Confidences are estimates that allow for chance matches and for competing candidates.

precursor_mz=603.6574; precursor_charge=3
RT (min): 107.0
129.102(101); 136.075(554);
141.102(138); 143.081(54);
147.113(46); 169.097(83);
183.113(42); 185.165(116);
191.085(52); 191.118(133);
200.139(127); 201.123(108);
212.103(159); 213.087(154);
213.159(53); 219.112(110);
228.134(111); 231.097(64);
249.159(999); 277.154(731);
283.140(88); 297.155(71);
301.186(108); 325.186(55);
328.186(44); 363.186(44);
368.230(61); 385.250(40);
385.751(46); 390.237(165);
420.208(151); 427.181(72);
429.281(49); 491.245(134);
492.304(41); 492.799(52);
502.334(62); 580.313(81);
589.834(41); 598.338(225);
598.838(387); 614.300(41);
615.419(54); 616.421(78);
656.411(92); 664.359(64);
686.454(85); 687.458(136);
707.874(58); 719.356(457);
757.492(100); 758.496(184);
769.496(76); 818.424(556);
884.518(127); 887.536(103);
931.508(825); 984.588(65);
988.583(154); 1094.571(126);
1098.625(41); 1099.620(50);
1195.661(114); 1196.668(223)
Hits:
1. APNISMPDVDLNLKGPK [90%]
Formula: C79H133N21O25S
Theoretical neutral mass: 1807.9502 Da
Mass error: +0.1 ppm
Bond coverage: 11 of 16
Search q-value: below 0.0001
Protein match: Neuroblast differentiation-associated protein AHNAK (AHNAK, Q09666)
Position in protein: 2450-2466
Protein's organism: Homo sapiens
Precursor neutral mass: 1807.950 Da
Residues whose order the peaks leave open: A1-P2, I4-M6, N12-L13, G15-P16
Fragment ions: [(129.102, "y1-H2O"), (141.102, "a2"), (147.113, "y1"), (169.097, "b2"), (283.140, "b3"), (301.186, "y3"), (385.250, "y7^2"), (429.281, "y4"), (492.304, "y9^2"), (598.338, "y11^2"), (614.300, "b6"), (656.411, "y6"), (769.496, "y7"), (884.518, "y8"), (1098.625, "y10"), (1099.620, "y10 iso1"), (1195.661, "y11")]
Probable co-eluting peptide: FATEAAITILR (2+, m/z 603.35): b2 219.112, y4 502.334, y5 615.419, y6 686.454, y7 757.492

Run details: Species listed for the study: Homo sapiens and Mus musculus. The proteins had been digested by trypsin. Tandem mass spectra were obtained on Q Exactive.